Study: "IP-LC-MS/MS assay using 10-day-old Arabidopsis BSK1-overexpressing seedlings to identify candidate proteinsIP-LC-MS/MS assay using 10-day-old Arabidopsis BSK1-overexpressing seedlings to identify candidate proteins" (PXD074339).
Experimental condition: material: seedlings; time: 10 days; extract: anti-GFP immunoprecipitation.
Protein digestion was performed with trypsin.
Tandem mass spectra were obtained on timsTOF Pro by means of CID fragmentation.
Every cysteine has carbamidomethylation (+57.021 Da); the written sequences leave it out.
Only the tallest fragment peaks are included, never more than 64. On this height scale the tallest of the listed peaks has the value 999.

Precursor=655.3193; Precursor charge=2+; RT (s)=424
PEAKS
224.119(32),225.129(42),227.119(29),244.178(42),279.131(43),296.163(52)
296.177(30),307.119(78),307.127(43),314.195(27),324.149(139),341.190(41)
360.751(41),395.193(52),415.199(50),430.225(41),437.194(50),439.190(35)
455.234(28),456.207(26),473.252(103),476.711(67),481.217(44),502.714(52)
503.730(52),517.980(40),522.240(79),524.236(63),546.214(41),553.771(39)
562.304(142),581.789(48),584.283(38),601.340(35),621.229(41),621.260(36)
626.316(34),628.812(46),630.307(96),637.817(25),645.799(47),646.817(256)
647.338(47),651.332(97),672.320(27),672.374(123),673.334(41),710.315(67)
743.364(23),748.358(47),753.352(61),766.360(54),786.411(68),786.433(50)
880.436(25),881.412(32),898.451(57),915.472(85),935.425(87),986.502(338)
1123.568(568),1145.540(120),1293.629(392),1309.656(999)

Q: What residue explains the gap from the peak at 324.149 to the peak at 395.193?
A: A residue mass of 71.037, that of alanine (A), matches the observed gap of 71.044.

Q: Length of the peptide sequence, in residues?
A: A total of 11 residues.

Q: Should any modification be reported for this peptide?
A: No, nothing to report.

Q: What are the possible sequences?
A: WHAENAKDNPK
Chance of being right: 0.99
Alternative assignments: nothing close

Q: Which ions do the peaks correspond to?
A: 601.340 is y5 | 672.374 is y6 | 786.411 is y7 | 915.472 is y8 | 986.502 is y9 | 1123.568 is y10 | 324.149 is b2 | 395.193 is b3 | 524.236 is b4 | 476.711 is b8++ | 341.190 is y3-NH3 | 455.234 is y4-H2O | 456.207 is y4-NH3 | 898.451 is y8-NH3 | 553.771 is y10-NH3++ | 935.425 is b8-NH3 | 1145.540 is b10-H2O | 646.817 is parent-NH3++

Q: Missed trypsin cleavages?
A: Missed cleavage count: 1; located after K7.

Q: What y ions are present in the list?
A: y5, y6, y7, y8, y9 and y10.

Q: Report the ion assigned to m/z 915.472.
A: m/z 915.472 corresponds to y8, i.e. the last 8 residues (ENAKDNPK), charge 1+.